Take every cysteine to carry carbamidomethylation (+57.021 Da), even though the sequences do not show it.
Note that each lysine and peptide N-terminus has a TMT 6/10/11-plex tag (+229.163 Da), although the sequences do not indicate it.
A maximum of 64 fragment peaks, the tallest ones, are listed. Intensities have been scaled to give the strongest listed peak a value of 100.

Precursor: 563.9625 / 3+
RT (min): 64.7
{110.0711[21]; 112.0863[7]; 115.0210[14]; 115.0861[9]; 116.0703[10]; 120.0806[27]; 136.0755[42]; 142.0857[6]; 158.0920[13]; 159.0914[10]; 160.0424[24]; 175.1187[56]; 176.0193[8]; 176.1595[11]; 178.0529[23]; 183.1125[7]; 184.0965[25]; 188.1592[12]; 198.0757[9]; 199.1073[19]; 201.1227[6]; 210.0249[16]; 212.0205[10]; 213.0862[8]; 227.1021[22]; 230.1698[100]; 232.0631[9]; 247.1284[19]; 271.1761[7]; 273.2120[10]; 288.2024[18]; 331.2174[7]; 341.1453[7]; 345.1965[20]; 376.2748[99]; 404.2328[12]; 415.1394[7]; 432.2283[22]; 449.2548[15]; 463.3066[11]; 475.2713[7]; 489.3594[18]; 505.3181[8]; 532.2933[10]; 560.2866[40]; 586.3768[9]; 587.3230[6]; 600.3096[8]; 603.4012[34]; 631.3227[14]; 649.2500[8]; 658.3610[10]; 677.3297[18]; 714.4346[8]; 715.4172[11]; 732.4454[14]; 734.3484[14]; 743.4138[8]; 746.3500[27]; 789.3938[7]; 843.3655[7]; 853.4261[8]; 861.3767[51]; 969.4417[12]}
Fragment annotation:
  376.2748 y1
  489.3594 y2
  603.4012 y3
  732.4454 y4
  345.1965 b1
  432.2283 b2
  560.2866 b3
  631.3227 b4
  746.3500 b5
  861.3767 b6
  586.3768 y3-NH3
  714.4346 y4-H2O
  715.4172 y4-NH3
  843.3655 b6-H2O
  404.2328 a2
  532.2933 a3
  341.1453 internal PEN
  230.1698 cleaved tag
Candidates:
1) DSQADDPENIK [0.99]
PTMs: only the fixed ones
Calculated mass: 1688.8623 Da
Explained intensity: 44%
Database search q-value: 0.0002
Protein match: Eukaryotic translation initiation factor 4 gamma 3 (EIF4G3, O43432)
Taxon: Homo sapiens
Precursor neutral mass: 1688.866 Da
Residues whose order the peaks leave open: none

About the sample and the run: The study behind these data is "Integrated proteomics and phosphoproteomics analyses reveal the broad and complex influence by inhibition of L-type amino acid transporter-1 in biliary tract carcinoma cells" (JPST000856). Species of origin: Homo sapiens. Sample conditions: strain: KKU-213; material: biliary tract cancer cells; extract: whole proteome. Digest: trypsin. Tandem mass spectra were obtained on Q Exactive.